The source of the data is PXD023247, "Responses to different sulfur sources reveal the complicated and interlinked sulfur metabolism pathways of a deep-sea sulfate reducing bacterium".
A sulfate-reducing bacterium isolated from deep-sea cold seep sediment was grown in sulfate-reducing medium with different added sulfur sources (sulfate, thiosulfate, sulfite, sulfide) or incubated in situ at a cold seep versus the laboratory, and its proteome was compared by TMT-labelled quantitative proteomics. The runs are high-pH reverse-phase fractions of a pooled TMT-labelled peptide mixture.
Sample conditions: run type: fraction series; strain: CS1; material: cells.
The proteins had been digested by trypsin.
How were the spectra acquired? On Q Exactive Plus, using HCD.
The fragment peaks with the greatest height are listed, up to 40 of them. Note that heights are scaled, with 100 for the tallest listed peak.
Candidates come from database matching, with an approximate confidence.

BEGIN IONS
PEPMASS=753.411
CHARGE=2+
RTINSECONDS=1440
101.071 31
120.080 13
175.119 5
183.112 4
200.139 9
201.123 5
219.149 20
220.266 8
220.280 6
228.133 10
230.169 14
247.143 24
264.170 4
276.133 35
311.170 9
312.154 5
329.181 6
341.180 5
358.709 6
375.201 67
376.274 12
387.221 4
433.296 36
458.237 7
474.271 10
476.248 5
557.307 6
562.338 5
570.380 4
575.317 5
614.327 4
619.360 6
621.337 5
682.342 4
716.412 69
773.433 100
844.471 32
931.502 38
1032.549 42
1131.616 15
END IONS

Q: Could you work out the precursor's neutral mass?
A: (m/z − 1.00728) × 2 = 1504.807 Da.

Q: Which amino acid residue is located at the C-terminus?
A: It is lysine (K).

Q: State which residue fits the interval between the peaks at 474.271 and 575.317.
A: For a gap of 101.046, the match is threonine (T), with residue mass 101.048.

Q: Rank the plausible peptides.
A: VFQVTSAGPGEGK(tmt)
Assignment confidence: confident

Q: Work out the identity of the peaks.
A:
376.27,y1
433.30,y2
562.34,y3
619.36,y4
716.41,y5
773.43,y6
387.22,y6(2+)
844.47,y7
931.50,y8
1032.55,y9
1131.62,y10
247.14,b2
375.20,b3
474.27,b4
575.32,b5
621.34,y11-H2O(2+)
557.31,b5-H2O
219.15,a2
183.11,internal VT-H2O
200.14,internal QV-CO
201.12,internal VT
228.13,internal QV
276.13,internal FQ
311.17,internal QVT-H2O
329.18,internal QVT
476.25,internal FQVT
101.07,imm. Q
120.08,imm. F
230.17,intact tag

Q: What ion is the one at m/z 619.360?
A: The peak at m/z 619.360 is y4: the last 4 residues (GEGK), charge 1+.

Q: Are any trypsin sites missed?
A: Zero missed sites.

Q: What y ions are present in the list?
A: y1, y2, y3, y4, y5, y6, y7, y8, y9 and y10.

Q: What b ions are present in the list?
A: b2, b3, b4 and b5.